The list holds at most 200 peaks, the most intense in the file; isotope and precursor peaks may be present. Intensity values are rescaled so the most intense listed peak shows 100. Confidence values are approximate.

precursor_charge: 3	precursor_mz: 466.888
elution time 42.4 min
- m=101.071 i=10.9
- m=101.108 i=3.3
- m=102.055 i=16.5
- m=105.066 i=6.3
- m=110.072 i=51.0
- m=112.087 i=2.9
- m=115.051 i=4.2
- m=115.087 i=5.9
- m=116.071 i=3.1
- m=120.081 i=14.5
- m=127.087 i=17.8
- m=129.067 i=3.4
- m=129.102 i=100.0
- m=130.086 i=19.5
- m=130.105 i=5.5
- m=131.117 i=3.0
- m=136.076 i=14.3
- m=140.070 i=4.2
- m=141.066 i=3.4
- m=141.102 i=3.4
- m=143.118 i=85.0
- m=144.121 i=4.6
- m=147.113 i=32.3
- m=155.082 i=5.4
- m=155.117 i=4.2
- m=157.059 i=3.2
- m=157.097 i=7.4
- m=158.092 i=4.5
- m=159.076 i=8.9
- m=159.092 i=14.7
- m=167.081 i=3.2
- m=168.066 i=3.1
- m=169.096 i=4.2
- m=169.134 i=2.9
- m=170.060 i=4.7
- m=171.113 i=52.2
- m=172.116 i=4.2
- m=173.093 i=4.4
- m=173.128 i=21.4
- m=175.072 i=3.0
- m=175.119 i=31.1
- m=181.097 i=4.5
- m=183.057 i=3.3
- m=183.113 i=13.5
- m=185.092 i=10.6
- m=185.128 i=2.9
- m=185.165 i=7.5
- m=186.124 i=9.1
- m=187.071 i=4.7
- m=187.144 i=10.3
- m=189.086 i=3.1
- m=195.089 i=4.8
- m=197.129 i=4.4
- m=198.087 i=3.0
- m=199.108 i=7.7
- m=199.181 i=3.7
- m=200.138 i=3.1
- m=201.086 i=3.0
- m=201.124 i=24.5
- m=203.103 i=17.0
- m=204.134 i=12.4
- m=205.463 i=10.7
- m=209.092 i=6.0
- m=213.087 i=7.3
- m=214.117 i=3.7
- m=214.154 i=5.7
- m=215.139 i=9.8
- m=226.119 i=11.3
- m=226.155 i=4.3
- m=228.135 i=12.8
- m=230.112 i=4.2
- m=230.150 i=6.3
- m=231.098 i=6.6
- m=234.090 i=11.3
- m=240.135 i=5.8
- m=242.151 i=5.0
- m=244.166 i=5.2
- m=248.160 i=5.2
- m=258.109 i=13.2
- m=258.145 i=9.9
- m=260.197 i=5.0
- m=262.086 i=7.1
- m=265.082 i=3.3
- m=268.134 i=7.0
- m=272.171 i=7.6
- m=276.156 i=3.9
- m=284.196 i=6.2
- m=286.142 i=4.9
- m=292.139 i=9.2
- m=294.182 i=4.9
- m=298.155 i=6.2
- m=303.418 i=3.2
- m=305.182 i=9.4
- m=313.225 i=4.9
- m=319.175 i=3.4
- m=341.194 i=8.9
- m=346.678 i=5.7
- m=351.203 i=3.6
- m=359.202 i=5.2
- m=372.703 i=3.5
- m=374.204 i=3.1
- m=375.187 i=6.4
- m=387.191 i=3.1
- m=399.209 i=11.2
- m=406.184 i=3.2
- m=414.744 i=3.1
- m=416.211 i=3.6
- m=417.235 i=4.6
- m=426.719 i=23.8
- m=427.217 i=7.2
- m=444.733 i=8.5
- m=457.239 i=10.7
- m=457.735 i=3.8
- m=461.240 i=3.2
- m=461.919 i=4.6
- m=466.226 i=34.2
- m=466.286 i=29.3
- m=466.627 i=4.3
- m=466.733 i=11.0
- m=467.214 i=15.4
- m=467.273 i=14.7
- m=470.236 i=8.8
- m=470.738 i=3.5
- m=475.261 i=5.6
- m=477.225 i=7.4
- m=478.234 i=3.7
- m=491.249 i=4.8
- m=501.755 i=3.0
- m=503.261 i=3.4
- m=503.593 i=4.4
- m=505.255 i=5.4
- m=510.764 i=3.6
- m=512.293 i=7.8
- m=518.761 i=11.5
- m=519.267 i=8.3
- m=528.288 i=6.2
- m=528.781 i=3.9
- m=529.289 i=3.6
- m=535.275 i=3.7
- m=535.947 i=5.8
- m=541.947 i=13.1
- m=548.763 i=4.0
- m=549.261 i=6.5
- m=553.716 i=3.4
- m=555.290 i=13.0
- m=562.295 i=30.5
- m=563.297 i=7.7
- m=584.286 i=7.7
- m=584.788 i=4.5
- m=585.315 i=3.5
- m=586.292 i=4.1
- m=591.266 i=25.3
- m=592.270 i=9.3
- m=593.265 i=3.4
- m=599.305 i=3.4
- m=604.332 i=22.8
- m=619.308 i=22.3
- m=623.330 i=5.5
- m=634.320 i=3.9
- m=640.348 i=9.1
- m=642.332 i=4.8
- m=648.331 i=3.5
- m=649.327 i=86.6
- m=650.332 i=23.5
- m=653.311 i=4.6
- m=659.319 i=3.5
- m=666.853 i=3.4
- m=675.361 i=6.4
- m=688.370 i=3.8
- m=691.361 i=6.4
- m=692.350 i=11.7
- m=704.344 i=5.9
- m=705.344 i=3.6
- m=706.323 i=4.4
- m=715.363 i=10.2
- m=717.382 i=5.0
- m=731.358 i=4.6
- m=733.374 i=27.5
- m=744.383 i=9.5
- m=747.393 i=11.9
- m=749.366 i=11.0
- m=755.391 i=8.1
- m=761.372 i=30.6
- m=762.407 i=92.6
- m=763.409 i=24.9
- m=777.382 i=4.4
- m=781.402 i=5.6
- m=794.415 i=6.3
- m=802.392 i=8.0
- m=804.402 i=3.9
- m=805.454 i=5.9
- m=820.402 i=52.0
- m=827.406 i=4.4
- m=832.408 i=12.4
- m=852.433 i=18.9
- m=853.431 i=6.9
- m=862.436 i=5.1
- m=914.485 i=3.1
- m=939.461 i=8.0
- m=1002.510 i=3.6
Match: SC[Propionamide]TPSPDQISHR (prob. 90%)
Mods: propionamide on C2; Chemical formula: C56H91N19O21S; Matched intensity: 12%; Backbone bonds with an ion: 8 of 11; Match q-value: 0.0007; Protein match: Zinc finger CCCH-type antiviral protein 1 (ZC3HAV1, Q7Z2W4); Organism: Homo sapiens; Precursor neutral mass: 1397.642 Da
Fragment annotation: imm Q 101.071, imm H 110.072, imm R-NH3 112.087, y1-NH3+ 158.092, y1+ 175.119, a2+ 234.090, b2+ 262.086, y3+ 399.209, y7++ 426.719, y7++ isotope 427.217, y8++ 470.236, y8++ isotope 470.738, y4+ 512.293, y9++ 518.761, y9++ isotope 519.267, y5-NH3+ 623.330, y5+ 640.348, y7+ 852.433, y7+ isotope 853.431, y8+ 939.461

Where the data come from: Sample origin: Homo sapiens. The study examines how H3.3K27M oncohistones drive CREB5/ID1 expression to sustain stem-like states in diffuse intrinsic pontine glioma cells, and how CREB5 cooperates with BRG1. Flag-tag immunoprecipitation coupled with mass spectrometry was used to identify interaction partners of a Flag-tagged bait, compared with an empty-vector control. Sample details: material: anti-Flag immunoprecipitate from whole-cell lysate; extract: Flag affinity pull-down, SDS-PAGE gel bands. The digest was prepared with trypsin. Acquisition: HCD on Q Exactive HF.